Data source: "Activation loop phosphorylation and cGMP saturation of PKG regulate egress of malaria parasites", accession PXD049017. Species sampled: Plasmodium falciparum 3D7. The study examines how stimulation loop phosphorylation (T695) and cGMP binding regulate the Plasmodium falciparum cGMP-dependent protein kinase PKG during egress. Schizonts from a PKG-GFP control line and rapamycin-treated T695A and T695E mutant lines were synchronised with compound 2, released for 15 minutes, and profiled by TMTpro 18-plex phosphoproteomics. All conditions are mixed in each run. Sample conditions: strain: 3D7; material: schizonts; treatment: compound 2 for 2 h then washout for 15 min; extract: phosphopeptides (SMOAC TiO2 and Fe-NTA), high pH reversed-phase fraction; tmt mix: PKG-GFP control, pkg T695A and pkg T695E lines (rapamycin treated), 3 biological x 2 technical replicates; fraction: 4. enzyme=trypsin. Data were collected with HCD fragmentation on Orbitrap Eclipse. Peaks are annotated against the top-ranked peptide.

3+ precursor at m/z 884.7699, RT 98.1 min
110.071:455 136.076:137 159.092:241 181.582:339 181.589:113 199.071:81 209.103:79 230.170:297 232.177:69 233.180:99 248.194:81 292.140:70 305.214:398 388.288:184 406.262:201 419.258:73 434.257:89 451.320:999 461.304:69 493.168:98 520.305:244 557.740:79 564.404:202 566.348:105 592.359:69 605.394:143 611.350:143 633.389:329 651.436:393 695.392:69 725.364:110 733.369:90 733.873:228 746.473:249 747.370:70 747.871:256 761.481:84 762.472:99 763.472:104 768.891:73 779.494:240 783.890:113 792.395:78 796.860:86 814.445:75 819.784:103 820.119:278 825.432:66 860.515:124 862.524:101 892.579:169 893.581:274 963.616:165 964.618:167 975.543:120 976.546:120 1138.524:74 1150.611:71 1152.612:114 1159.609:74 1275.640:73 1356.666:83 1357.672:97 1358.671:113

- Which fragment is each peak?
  {"y1": 451.320, "y2": 564.404, "y3": 651.436, "y4": 779.494, "y5": 892.579, "y6": 963.616, "b1": 406.262, "b2": 520.305, "b3": 633.389, "b4": 746.473, "b5": 860.515, "b6": 975.543, "y4-H2O": 761.481, "y4-NH3": 762.472, "y8-H3PO4^2": 592.359, "y10-NH3^2": 747.370, "a3": 605.394, "internal HA": 209.103, "Imm-H": 110.071, "whole tag": 305.214, "y6 isotope": 964.618, "b6 isotope": 976.546}

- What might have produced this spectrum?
  [TMTpro]-TNIINDS[Phospho]NDT[Phospho]HALQSLK[TMTpro]
Chance of being right: 99%